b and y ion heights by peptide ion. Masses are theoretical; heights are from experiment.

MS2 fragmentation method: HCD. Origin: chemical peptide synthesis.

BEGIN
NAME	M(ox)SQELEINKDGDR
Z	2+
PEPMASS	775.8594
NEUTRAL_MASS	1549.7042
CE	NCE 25
m/z RelativeIntensity Annotation
175.119 44 y1
235.075 16 b2
290.146 3 y2
347.167 100 y3
363.133 39 b3
462.194 37 y4
492.176 54 b4
530.275 5 y9++
590.289 23 y5
594.796 7 y10++
605.260 25 b5
658.826 52 y11++
702.342 23 y12++
704.332 76 y6
734.303 29 b6
817.416 69 y7
847.387 14 b7
946.459 80 y8
961.430 8 b8
1059.543 58 y9
1089.525 6 b9
1188.585 48 y10
1204.551 57 b10
1316.644 14 y11
1376.600 30 b12
1403.676 6 y12
END

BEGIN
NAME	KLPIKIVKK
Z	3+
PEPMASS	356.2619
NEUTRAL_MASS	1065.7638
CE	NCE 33
m/z RelativeIntensity Annotation
147.113 75 y1
187.642 1 y3++
226.665 1 b4++
242.186 42 b2
244.184 11 y4++
275.208 100 y2
290.713 2 b5++
308.231 7 y5++
339.239 82 b3
347.255 1 b6++
364.773 8 y6++
374.276 88 y3
413.300 87 y7++
452.323 70 b4
460.836 3 b8++
469.842 8 y8++
487.360 75 y4
580.418 5 b5
615.455 69 y5
728.539 27 y6
792.571 2 b7
825.592 10 y7
END

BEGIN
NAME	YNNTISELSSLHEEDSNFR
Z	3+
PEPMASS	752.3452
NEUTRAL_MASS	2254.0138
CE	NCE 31
m/z RelativeIntensity Annotation
175.119 12 y1
278.114 51 b2
322.187 3 y2
392.156 10 b3
436.230 3 y3
493.204 13 b4
517.220 29 y8++
523.262 33 y4
573.762 5 y9++
606.288 2 b5
617.278 11 y10++
638.289 13 y5
660.794 26 y11++
717.336 27 y12++
767.332 24 y6
781.858 19 y13++
825.374 100 y14++
881.916 43 y15++
896.374 42 y7
932.440 16 y16++
989.461 18 y17++
1033.433 59 y8
1046.483 5 y18++
1146.517 14 y9
1233.549 18 y10
1320.582 29 y11
1433.666 9 y12
1562.708 4 y13
1649.740 9 y14
1762.824 2 y15
END

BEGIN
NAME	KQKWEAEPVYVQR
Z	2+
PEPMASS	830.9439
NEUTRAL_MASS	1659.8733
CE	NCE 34
m/z RelativeIntensity Annotation
175.119 25 y1
257.161 23 b2
303.178 8 y2
385.256 13 b3
402.246 10 y3
565.309 10 y4
571.335 6 b4
664.378 3 y5
700.378 4 b5
702.867 25 y11++
761.430 100 y6
766.896 3 y12++
771.415 5 b6
890.473 26 y7
900.457 9 b7
961.510 68 y8
1090.553 84 y9
1276.632 92 y10
1404.727 40 y11
1532.786 4 y12
END

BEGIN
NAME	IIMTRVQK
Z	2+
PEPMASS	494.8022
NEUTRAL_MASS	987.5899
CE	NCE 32
m/z RelativeIntensity Annotation
147.113 10 y1
227.175 23 b2
275.171 2 y2
374.240 1 y3
381.718 10 y6++
438.260 18 y7++
530.341 3 y4
615.365 2 b5
631.389 16 y5
714.433 2 b6
762.429 100 y6
842.492 5 b7
875.513 22 y7
END